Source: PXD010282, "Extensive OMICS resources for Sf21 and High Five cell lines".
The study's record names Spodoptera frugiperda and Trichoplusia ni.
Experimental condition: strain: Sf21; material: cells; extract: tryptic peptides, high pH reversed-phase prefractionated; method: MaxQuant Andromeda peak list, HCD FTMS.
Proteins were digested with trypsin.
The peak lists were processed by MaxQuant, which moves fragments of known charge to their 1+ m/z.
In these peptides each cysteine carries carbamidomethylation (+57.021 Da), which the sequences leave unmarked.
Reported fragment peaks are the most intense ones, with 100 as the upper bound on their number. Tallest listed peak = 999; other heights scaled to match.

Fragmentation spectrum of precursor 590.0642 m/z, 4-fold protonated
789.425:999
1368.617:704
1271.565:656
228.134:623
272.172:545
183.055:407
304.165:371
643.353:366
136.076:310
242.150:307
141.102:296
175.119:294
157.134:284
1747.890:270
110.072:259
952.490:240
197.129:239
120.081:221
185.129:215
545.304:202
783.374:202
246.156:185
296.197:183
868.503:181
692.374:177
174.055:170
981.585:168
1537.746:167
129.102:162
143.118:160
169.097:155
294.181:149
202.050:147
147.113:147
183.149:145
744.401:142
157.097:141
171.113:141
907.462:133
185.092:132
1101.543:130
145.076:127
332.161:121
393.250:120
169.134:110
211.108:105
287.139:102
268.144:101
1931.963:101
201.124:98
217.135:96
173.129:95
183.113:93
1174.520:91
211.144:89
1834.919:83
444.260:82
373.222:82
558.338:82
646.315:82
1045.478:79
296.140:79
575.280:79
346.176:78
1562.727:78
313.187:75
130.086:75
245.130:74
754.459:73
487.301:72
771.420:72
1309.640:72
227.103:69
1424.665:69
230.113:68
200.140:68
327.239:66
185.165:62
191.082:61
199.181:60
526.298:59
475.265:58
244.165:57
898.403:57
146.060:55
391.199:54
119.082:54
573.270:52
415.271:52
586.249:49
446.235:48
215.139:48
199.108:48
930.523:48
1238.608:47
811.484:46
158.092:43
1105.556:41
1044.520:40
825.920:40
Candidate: LAGLAPSPLLDAHGHYTPAATQR
Estimated probability: 0.99
Formula: C105H165N31O31; Bonds covered: 17 of 22; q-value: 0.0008; Protein match: Probable ATP-dependent RNA helicase spindle-E (LOC118275626, A0A9R0DEC3); Residues: 1019-1041; Protein's organism: Spodoptera frugiperda; Observed mass: 2356.228 Da; Stretches of unproven order: L1-A2, L4-A5, P18-A19, A20-Q22
Labelled peaks:
643.353	y6
136.076	immonium Y
242.150	b3
175.119	y1
157.134	a2
1747.890	y16
110.072	immonium H
185.129	b2
1537.746	y14
744.401	y7
907.462	y8
1101.543	y10
1931.963	y18
1834.919	y17
646.315	y12-H2O²⁺
313.187	int AGLA
1309.640	y12
1424.665	y13
475.265	y4
1238.608	y11
158.092	y1-NH3
1044.520	y9
825.920	y15²⁺